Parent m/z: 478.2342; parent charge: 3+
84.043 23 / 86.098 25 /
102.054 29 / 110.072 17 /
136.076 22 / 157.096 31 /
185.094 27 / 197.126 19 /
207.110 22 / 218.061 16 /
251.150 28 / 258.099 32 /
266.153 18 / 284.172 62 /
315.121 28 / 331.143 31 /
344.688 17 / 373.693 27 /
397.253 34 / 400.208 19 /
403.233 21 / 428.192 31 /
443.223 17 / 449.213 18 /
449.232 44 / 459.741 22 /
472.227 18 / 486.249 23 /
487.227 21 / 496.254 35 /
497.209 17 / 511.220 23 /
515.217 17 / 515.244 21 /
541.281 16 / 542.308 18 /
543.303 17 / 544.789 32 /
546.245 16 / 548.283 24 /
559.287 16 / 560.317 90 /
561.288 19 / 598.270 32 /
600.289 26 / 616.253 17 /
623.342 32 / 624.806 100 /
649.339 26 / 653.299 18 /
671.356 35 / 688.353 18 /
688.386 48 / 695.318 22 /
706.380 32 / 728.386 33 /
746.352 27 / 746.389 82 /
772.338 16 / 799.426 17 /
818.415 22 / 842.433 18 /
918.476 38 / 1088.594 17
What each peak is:
mz,ion
624.806,y10++
560.317,y4
284.172,y2
688.386,y5
918.476,y7
671.356,y5-NH3
397.253,y3
598.270,b6-H2O
544.789,y9++
157.096,a2
331.143,int. C[Carbamidomethyl]GL
102.054,immonium E
251.150,int. LH
185.094,b2
86.098,immonium L/I
84.043,immonium E-H2O
459.741,y7++
136.076,immonium Y
400.208,y6-H2O++
472.227,parent-H2O+++
542.308,y4-H2O
543.303,y4-NH3
1088.594,y9
110.072,immonium H
344.688,y5++
497.209,b5-H2O
218.061,int. C[Carbamidomethyl]G
What it could be:
1. SPC[Carbamidomethyl]GLTEQYLHK (prob. 99%)
Matched intensity: 49%
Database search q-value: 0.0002
Species: Homo sapiens

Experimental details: The sample was sourced from Homo sapiens. Digestion: trypsin. Tandem mass spectra were obtained on TripleTOF 5600.